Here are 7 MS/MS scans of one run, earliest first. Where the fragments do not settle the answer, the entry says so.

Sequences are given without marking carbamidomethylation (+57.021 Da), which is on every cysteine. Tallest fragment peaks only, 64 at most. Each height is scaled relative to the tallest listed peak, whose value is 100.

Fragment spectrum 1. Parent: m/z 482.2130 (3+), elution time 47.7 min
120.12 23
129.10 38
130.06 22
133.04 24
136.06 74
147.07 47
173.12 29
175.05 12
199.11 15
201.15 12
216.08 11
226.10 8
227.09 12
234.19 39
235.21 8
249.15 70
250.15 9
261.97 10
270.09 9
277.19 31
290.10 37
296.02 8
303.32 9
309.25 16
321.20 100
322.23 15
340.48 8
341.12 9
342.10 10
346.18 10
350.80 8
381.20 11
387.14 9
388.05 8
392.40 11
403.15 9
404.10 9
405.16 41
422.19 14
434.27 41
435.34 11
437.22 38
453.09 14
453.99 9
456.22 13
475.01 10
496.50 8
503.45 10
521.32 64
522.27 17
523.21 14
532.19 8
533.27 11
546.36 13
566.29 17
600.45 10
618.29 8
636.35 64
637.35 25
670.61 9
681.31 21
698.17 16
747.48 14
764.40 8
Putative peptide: YICEN[+0.9840]QDSISSK
Match confidence: 95%
Annotated peaks: y3 (321.20) | imm Y (136.06) | a2 (249.15) | y6 (636.35) | y5 (521.32) | y1 (147.07) | b6 2+ (405.16) | y4 (434.27) | y2 (234.19) | b3 (437.22) | y1-H2O (129.10) | b2 (277.19) | y6 13C (637.35) | b5 (681.31) | y5 13C (522.27) | b4 (566.29) | y4 13C (435.34) | y7 (764.40) | y6-H2O (618.29)

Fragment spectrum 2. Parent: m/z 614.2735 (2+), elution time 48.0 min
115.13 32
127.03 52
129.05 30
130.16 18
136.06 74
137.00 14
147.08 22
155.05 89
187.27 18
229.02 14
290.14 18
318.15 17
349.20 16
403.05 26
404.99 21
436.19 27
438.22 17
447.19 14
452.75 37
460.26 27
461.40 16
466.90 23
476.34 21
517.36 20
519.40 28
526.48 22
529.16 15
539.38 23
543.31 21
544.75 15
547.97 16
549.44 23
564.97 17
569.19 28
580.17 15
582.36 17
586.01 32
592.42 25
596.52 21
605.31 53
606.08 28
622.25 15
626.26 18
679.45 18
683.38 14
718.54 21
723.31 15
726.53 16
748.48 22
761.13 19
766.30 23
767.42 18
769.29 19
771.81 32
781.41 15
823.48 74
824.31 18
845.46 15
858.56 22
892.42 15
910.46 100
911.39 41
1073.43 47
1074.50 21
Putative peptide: PYGSGSGWSSSR
Match confidence: 65%
Competing matches: PGYSGSGWSSSR (35%)
Annotated peaks (best match): y9 (910.46) | y8 (823.48) | imm Y (136.06) | parent-H2O 2+ (605.31) | y9 13C (911.39) | y4 (436.19) | y7 (766.30) | b6 (549.44) | b4 (404.99) | y6 (679.45) | a3 (290.14) | y8 13C (824.31) | b3 (318.15) | y3 (349.20) | y9-H2O (892.42) | y5 (622.25)

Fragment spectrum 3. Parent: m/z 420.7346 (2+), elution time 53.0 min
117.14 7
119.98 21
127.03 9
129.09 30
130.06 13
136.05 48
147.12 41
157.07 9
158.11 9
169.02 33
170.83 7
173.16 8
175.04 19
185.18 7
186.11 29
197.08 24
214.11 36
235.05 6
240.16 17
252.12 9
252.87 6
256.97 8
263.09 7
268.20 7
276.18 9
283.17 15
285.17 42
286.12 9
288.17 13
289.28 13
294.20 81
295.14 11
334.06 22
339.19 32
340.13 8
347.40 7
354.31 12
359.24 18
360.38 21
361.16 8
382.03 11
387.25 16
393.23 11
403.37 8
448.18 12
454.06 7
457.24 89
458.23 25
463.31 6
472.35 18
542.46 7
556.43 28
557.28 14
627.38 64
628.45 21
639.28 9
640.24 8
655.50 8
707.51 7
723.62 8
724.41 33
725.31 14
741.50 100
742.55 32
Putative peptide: VNAVYFK
Match confidence: 99%
Cleavage: one end was not made by the enzyme
Annotated peaks: y6 (741.50) | y3 (457.24) | y2 (294.20) | y5 (627.38) | imm Y (136.05) | b3 (285.17) | y1 (147.12) | b2 (214.11) | y6 13C (742.55) | y1-H2O (129.09) | a2 (186.11) | y4 (556.43) | y3 13C (458.23) | b2-NH3 (197.08) | imm F (119.98) | y5 13C (628.45) | y4 13C (557.28) | y2-H2O (276.18) | b3-NH3 (268.20)

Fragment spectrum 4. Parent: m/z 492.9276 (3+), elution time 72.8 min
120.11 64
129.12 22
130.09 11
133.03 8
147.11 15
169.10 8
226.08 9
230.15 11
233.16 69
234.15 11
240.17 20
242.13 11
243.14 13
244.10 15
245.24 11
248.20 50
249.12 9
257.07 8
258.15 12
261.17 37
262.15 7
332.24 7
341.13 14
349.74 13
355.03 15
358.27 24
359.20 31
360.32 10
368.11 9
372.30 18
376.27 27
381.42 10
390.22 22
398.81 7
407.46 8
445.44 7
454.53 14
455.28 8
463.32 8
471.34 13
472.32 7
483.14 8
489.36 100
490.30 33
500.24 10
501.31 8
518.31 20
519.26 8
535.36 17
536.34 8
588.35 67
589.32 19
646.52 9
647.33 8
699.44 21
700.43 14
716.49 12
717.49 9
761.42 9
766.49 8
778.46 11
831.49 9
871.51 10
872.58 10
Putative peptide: FLEQQN[+0.9840]QVLQTK
Match confidence: 55%
Competing matches: FLEQQNQ[+0.9840]VLQTK (15%); FLEQQ[+0.9840]NQVLQTK (10%); FLEQ[+0.9840]QNQVLQTK (10%)
Annotated peaks (best match): y4 (489.36) | a2 (233.16) | y5 (588.35) | imm F (120.11) | y2 (248.20) | b2 (261.17) | y4 13C (490.30) | y6 2+ (359.20) | y3 (376.27) | y3-H2O (358.27) | y1-H2O (129.12) | b3 (390.22) | y6-NH3 (699.44) | b4 (518.31) | y5 13C (589.32) | b6-H2O 2+ or b3-H2O (372.30) | y1 (147.11) | y4-H2O or y8-H2O 2+ (471.34) | b2-H2O (243.14) | y6 (716.49) | y2-H2O (230.15) | b6 2+ (381.42) | b4-H2O (500.24) | y7 (831.49) | b6 (761.42) | b4 13C (519.26) | b7 2+ (445.44)

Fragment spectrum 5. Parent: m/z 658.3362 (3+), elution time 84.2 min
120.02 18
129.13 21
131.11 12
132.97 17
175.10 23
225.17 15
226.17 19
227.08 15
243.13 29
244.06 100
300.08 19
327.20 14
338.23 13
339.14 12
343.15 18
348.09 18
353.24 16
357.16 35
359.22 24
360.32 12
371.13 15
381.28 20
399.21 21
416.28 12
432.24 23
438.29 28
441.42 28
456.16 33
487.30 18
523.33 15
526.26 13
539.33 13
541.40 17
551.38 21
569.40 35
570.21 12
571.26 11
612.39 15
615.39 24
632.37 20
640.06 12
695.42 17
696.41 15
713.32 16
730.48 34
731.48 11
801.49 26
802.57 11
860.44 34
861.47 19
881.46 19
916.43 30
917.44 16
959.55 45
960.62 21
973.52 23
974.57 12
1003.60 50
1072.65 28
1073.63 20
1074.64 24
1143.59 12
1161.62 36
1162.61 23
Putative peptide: QLLEQTVSASDADQQALR
Match confidence: 99%
Cleavage: one end was not made by the enzyme
Annotated peaks: y9 (1003.60) | y11 (1161.62) | y6 (730.48) | y8 (916.43) | y7 (801.49) | y10 (1074.64) | y5 (615.39) | y3 (359.22) | y1 (175.10) | y11 13C (1162.61) | b8-H2O (881.46) | y4 (487.30) | b6-H2O (695.42) | b6 or y6-NH3 (713.32) | y8 13C (917.44) | b2-NH3 (225.17) | b5 (612.39) | a3 (327.20) | b3-NH3 (338.23) | y6 13C (731.48) | y7 13C (802.57)

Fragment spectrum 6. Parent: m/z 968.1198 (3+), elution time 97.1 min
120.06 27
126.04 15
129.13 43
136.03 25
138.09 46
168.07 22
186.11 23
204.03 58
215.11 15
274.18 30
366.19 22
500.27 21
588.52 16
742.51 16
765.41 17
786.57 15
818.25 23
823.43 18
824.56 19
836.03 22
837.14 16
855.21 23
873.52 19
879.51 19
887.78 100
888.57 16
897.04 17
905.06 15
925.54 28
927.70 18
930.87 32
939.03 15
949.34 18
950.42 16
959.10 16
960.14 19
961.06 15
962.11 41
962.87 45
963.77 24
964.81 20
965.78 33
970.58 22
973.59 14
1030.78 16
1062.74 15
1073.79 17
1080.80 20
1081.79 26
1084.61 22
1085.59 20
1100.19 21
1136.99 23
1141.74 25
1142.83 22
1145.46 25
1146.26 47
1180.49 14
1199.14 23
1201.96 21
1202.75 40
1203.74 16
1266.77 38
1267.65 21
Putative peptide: LEKEIETYHNLLEGGQEDFESSGAGK, carrying a sodium ion in place of a proton (+21.982 Da) at an undetermined site
Match confidence: 90%
Annotated peaks: y24 3+ (887.78) | y2 (204.03) | y3 2+ (138.09) | y1-H2O (129.13) | parent-H2O 3+ (962.11) | y23 2+ (1266.77) | y25 3+ (930.87) | imm F (120.06) | y21 2+ (1145.46) | imm Y (136.03) | b20 2+ (1199.14) | y2-H2O or b3 2+ (186.11) | y22 2+ (1201.96) | b4 (500.27) | y16 2+ (823.43) | y18 2+ (949.34) | y8-NH3 (765.41) | b6 or b12 2+ (742.51) | y19 2+ (1030.78) | a2 (215.11)

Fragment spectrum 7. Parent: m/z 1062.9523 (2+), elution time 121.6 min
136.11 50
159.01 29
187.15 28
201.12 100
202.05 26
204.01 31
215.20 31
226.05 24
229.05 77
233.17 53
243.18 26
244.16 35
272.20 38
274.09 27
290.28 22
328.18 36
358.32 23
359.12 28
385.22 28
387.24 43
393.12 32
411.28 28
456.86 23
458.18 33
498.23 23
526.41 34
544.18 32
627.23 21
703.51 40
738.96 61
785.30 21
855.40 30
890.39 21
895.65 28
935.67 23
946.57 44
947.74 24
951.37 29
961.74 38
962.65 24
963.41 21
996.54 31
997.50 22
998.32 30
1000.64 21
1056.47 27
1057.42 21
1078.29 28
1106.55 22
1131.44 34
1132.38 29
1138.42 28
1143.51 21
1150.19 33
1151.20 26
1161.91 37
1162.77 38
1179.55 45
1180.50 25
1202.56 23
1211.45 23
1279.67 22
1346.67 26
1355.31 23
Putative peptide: EVVTSEDGSDCPEAMDLGTL
Match confidence: 90%
Cleavage: one end was not made by the enzyme
Annotated peaks: a2 (201.12) | b2 (229.05) | y2 (233.17) | b11 (1179.55) | y9 (946.57) | b3 (328.18) | y4-H2O (385.22) | b4-H2O (411.28) | b11 13C (1180.50) | y9 13C (947.74) | b5-H2O (498.23) | y10 (1106.55) | y3 (290.28) | b6-H2O (627.23)

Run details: organism=Homo sapiens. Experimental condition: material: neuron-derived exosomes from blood plasma; clinical group: Parkinson disease; extract: L1CAM immunocapture, S-trap tryptic digest. Cleavage enzyme: trypsin. The spectra come from Orbitrap Fusion, and fragmentation was by HCD. Fragment m/z values are accurate only to about 0.5.